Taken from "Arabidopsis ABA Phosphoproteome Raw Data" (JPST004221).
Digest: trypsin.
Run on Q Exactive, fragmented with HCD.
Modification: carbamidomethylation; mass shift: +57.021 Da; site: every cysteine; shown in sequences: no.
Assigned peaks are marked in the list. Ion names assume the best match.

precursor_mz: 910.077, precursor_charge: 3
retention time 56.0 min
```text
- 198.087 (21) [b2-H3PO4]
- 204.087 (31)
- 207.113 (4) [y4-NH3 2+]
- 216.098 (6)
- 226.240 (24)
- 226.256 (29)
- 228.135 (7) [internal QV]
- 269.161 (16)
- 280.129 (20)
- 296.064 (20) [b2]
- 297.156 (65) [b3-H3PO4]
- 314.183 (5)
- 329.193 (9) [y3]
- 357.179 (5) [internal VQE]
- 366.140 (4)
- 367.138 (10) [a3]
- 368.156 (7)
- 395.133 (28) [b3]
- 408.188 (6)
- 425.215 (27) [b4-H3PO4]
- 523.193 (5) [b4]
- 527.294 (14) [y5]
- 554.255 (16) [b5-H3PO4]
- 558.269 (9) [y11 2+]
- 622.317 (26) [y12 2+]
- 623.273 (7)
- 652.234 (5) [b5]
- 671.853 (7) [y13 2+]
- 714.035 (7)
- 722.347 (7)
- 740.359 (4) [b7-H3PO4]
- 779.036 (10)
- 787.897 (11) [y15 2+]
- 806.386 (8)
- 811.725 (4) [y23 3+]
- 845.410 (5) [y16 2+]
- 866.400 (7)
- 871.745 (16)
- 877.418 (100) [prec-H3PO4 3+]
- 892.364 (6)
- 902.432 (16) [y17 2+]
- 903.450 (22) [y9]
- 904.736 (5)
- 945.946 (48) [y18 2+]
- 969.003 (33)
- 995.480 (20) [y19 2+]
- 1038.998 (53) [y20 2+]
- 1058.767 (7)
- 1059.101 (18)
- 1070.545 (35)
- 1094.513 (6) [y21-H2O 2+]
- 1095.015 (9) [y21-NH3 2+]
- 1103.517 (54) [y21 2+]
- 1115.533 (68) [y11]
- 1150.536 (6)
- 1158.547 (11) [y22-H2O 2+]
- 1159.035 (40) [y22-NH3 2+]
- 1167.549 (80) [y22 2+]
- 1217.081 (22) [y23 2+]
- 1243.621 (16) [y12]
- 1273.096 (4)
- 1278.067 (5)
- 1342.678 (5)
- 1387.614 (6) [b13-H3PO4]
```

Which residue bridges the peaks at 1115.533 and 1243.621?
The match is lysine (K): gap 128.088, residue mass 128.095.

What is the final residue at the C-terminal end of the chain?
Residue: arginine (R).

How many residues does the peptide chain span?
Residue count: 25.

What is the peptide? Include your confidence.
S(+79.97)QVQESVSNDTMVKPDSSTTPTPGR, 99%